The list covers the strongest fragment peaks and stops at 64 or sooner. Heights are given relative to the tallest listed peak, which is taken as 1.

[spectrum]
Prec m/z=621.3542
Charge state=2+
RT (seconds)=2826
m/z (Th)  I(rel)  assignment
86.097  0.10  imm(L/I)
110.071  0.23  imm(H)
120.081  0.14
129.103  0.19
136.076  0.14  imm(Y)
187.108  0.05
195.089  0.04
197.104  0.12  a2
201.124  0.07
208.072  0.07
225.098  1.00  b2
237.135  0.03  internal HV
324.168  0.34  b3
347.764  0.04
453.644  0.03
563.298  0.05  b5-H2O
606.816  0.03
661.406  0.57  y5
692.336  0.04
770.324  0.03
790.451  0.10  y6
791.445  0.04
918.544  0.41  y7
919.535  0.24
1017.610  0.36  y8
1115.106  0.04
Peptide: SHVKEPRYLL (90%)
Modifications: none
Monoisotopic mass: 1240.6928 Da
Precursor mass error: +0.8 ppm
Share of listed intensity explained: 76%
Bonds covered: 4 of 9
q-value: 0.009
Source protein: NFX1-type zinc finger-containing protein 1 (ZNFX1, Q9P2E3)
Taxon: Homo sapiens
Precursor neutral mass: 1240.694 Da

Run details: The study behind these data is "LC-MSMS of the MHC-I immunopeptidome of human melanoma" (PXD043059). The biological material was derived from Homo sapiens. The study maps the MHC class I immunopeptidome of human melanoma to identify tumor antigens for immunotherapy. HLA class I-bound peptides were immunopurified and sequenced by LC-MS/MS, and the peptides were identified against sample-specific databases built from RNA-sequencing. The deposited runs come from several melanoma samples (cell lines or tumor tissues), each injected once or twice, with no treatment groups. Sample details: extract: MHC class I immunoprecipitated peptides. No enzymatic digestion preceded the measurement of these peptides. Tandem mass spectra were obtained on orbitrap.